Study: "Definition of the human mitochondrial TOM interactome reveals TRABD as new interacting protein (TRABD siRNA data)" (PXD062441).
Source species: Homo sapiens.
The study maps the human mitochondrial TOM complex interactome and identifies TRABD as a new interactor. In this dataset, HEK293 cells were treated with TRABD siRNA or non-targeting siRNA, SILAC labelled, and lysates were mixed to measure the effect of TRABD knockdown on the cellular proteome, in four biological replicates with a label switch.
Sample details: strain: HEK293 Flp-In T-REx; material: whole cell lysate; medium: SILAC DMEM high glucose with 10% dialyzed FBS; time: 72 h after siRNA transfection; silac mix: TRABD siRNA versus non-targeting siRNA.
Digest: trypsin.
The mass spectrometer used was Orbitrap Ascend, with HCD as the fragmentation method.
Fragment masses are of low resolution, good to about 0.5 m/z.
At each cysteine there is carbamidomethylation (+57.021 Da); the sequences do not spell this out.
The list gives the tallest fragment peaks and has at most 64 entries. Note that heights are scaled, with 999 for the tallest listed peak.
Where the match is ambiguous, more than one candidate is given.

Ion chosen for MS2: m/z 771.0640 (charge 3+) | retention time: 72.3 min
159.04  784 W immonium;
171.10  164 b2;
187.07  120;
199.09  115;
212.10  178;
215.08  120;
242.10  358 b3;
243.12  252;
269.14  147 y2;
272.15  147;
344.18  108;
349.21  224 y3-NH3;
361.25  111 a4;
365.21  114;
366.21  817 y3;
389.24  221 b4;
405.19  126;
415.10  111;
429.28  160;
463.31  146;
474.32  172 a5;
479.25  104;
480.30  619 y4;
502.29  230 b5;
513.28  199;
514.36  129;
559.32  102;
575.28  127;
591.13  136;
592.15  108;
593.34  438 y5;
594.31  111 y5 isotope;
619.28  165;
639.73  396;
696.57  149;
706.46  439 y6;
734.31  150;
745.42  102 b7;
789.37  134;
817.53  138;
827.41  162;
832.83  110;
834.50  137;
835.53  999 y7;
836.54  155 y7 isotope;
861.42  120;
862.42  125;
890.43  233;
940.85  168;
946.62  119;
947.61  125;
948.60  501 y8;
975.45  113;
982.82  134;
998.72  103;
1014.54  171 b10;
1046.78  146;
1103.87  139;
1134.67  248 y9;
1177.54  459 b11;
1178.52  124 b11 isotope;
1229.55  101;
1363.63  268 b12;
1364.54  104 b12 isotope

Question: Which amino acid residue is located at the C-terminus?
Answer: Lysine, written K.

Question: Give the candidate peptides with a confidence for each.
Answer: {"GLAFIQDPDGYWIEILNPNK(+8.01)": "99%"}

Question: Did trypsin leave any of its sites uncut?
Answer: The peptide contains none.

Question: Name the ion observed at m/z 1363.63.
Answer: At m/z 1363.63: b12, corresponding to the first 12 residues (GLAFIQDPDGYW), charge 1+.